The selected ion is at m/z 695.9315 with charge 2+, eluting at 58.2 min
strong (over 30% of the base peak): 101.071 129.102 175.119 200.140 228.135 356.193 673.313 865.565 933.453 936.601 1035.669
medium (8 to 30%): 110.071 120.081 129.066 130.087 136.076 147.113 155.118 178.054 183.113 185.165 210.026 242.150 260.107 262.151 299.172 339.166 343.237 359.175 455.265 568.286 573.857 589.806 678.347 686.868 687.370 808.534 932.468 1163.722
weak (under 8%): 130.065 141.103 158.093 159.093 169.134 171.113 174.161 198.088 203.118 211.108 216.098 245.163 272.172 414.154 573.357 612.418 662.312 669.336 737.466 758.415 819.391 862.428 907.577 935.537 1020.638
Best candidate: NLQVAGPVRLPVK
Estimated confidence: 99%
Monoisotopic mass: 1389.8456 Da; Mass error: +2.0 ppm; Matched intensity: 61%; Protein match: 40s ribosomal protein S20, putative (BN1205_053570, B6KQG9); Residues: 161-173; Observed mass: 1389.848 Da; Residues whose order the peaks leave open: N1-L2, P7-V8, P11-V12
Explained peaks: 101.071 -> imm(Q), 129.066 -> internal AG, 129.102 -> y1-H2O, 130.087 -> y1-NH3, 147.113 -> y1, 171.113 -> internal VA, 200.140 -> a2, 211.108 -> b2-NH3, 228.135 -> b2, 242.150 -> internal LQ, 299.172 -> internal QVA, 339.166 -> b3-NH3, 343.237 -> y3, 356.193 -> b3, 455.265 -> b4, 573.857 -> y11-NH3++, 612.418 -> y5, 808.534 -> y7, 865.565 -> y8, 935.537 -> b9, 936.601 -> y9, 1035.669 -> y10, 1163.722 -> y11

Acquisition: Sample: Toxoplasma gondii RH. Sample conditions: strain: RH; material: tachyzoites (purified from human foreskin fibroblasts); treatment: biotin 160 µM; time: 18 h; medium: D10 medium on human foreskin fibroblasts; extract: streptavidin pull-down of biotinylated proteins, on-bead trypsin digest. The digestion used trypsin. The instrument in this experiment was Q Exactive.